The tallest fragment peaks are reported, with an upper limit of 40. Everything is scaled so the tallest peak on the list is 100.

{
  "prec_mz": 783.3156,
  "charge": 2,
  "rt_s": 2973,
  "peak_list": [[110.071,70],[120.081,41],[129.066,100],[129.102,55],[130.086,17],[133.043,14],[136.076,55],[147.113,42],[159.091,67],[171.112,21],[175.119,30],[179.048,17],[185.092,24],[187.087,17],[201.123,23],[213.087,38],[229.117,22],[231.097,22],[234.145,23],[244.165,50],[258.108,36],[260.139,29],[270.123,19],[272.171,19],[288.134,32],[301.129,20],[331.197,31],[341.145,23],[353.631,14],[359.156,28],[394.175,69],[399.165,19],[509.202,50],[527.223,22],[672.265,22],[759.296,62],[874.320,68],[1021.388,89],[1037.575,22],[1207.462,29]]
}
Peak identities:
147.113	y1
234.145	y2
394.175	y3
509.202	y4
672.265	y5
759.296	y6
874.320	y7
1021.388	y8
1207.462	y9
129.066	b2
258.108	b3
359.156	b4
129.102	y1-H2O
130.086	y1-NH3
341.145	b4-H2O
527.223	b5-H2O
213.087	int ET-H2O
231.097	int ET
260.139	int TW-CO
270.123	int TW-H2O
288.134	int TW
120.081	F immonium
133.043	C(cam) immonium
136.076	Y immonium
159.091	W immonium
Best match: GAETWFDSYDC[Carbamidomethyl]SK
Est. probability: 0.99
Chemical formula: C68H92N16O25S
Calculated monoisotopic mass: 1564.6140 Da
Mass error: +1.7 ppm
Share of listed intensity explained: 73%
Cleavages seen: 11 of 12
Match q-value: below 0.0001
Protein: Bis(monoacylglycero)phosphate synthase CLN5 (CLN5, O75503)
Position in protein: 221-233
Species: Homo sapiens
Precursor neutral mass: 1564.617 Da

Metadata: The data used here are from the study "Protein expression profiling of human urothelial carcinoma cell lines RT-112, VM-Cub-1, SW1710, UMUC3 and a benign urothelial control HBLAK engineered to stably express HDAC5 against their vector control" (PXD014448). The sample under study is from Homo sapiens. Experimental condition: strain: HBLAK; material: cultured cells; genotype: empty vector control; health: benign urothelial; medium: CnT-Prime epithelial culture medium. Proteins were subjected to digestion with trypsin. Run on Q Exactive, fragmented with HCD.